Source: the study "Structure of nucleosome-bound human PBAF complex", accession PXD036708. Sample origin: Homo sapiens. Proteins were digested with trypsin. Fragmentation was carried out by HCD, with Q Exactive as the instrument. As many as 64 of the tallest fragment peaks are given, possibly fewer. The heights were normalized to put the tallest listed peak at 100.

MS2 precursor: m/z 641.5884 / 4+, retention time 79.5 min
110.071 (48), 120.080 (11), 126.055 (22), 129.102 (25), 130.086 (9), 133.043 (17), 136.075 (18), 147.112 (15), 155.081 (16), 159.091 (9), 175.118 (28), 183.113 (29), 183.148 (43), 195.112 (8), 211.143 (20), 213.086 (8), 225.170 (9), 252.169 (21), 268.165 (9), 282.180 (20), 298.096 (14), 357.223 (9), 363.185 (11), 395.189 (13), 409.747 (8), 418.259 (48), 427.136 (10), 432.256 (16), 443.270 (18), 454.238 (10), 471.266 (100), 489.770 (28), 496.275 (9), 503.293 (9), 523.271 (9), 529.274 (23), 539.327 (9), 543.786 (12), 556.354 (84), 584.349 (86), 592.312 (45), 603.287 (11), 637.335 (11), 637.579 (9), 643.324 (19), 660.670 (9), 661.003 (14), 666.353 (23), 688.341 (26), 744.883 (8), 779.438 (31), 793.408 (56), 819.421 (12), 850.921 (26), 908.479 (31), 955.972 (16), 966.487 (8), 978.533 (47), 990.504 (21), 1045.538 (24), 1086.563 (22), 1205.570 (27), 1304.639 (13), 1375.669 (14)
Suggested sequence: RLSNLPT(-h2o)VDPIAVC(cam)HELYNTIR
Certainty: 0.85
Other candidates: none close
Modified residues: dehydration on T7 and carbamidomethylation on C14
Protein's organism: Homo sapiens
Precursor neutral mass: 2562.324 Da
Order not shown by the fragments: R1-S3, P6-V8, N19-I21
Fragment assignments: 110.071 immonium H, 133.043 immonium C(cam), 136.075 immonium Y, 175.118 y1+, 183.113 int T(-h2o)V, 183.148 int LP-CO, 211.143 int LP, 213.086 int DP, 282.180 int PIA, 298.096 int C(cam)H, 357.223 b3+, 395.189 int PT(-h2o)VD, 427.136 int C(cam)HE, 432.256 b8++, 443.270 a4+, 454.238 b4-NH3+, 471.266 b4+, 489.770 b9++, 503.293 y4+, 523.271 y8++, 529.274 y13+++, 556.354 a5+, 584.349 b5+, 603.287 y9++, 637.335 p-NH3++++, 660.670 y17+++, 661.003 y17+++ 13C, 666.353 y5+, 688.341 y11++, 744.883 y12++, 779.438 y6+, 793.408 y13++, 850.921 y14++, 908.479 y7+, 978.533 b9+, 990.504 y17++, 1045.538 y8+, 1205.570 y9+, 1304.639 y10+, 1375.669 y11+